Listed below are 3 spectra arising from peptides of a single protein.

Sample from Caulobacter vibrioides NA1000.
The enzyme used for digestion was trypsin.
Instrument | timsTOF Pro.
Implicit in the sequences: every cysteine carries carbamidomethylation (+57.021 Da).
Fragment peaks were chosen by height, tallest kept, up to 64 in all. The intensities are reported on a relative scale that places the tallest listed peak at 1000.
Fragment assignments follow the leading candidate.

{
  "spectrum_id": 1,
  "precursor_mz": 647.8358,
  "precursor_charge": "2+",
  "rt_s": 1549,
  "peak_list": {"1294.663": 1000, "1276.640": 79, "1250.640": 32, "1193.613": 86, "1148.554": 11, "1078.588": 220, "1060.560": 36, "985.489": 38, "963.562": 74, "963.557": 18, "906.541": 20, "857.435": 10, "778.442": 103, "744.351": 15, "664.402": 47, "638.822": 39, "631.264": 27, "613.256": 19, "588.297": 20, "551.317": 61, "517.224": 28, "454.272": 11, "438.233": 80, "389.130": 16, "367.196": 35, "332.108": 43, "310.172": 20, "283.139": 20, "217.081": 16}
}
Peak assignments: 217.081: b2; 310.172: y2; 332.108: b3; 367.196: y3; 389.130: b4; 438.233: y4; 517.224: b5; 551.317: y5; 613.256: b6-H2O; 631.264: b6; 638.822: precursor-H2O++; 664.402: y6; 744.351: b7; 778.442: y7; 857.435: b8; 906.541: y8; 963.562: y9; 985.489: b10; 1078.588: y10; 1148.554: b11; 1193.613: y11; 1294.663: precursor
Leading candidate: TDDGKNLLAGYK
Estimated confidence: 99%

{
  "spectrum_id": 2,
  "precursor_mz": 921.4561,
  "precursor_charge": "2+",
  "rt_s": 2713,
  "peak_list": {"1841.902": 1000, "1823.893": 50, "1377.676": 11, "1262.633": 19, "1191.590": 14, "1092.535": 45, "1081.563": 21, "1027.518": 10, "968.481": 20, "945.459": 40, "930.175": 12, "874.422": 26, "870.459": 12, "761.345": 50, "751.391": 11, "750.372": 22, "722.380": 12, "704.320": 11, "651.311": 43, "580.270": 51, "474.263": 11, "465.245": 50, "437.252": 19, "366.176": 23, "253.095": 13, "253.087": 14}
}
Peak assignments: 253.095: b2; 366.176: b3; 437.252: a4; 465.245: b4; 474.263: y4; 580.270: b5; 651.311: b6; 704.320: y6; 722.380: a7; 750.372: b7; 761.345: y7; 874.422: y8; 945.459: y9; 968.481: b9; 1081.563: b10; 1092.535: y10; 1191.590: y11; 1262.633: y12; 1377.676: y13; 1841.902: precursor
Leading candidate: HDLVDAVFALGDDDLAR
Estimated confidence: 99%

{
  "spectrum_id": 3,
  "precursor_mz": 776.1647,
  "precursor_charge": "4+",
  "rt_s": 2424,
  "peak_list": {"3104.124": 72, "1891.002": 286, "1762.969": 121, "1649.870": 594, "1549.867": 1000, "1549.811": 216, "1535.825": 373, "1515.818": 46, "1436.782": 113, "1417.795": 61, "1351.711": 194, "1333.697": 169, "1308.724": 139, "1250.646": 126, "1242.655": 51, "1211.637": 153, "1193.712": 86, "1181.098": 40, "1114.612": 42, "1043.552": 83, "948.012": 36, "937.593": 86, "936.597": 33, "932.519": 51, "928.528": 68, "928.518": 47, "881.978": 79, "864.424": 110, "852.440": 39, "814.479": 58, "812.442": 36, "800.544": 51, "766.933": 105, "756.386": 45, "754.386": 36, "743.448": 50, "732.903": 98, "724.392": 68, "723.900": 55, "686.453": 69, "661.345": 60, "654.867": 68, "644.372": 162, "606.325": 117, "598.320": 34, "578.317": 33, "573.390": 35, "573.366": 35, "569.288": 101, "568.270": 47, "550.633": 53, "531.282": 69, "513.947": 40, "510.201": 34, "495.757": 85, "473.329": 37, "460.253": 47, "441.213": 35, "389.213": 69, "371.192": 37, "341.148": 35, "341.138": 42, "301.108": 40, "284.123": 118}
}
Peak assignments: 284.123: int PAD; 341.148: int PADG; 371.192: int EGLA; 389.213: y4; 460.253: y5; 495.757: b10++; 531.282: y6; 550.633: b16+++; 569.288: b11++; 606.325: y14++; 644.372: y7; 661.345: y15-H2O++; 723.900: b14-H2O++; 724.392: b14-NH3++; 732.903: b14++; 743.448: y8; 756.386: b8; 814.479: y9; 881.978: b17++; 928.518: y11; 1043.552: y12; 1211.637: y14; 1250.646: b12; 1333.697: b13-H2O; 1351.711: b13; 1535.825: b15; 1549.811: y17-NH3; 1649.870: b16; 1762.969: b17; 1891.002: b18
Leading candidate: KAGEEGLAPHFITIANIQPADGGAVIAAGNAK
Estimated confidence: 99%
Further peaks fit a co-eluting peptide: LQDAADHLLTIIAR [z=2] - 686.453: y6; 864.424: b8; 936.597: y8; 1308.724: y12; 1436.782: y13

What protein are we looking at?
Glycine--tRNA ligase beta subunit (glyS, A0A0H3C804).

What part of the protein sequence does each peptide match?
KAGEEGLAPHFITIANIQPADGGAVIAAGNAK (279-310), HDLVDAVFALGDDDLAR (544-560), TDDGKNLLAGYK (574-585).

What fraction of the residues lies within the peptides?
Out of 692 residues, 61; that is 9%.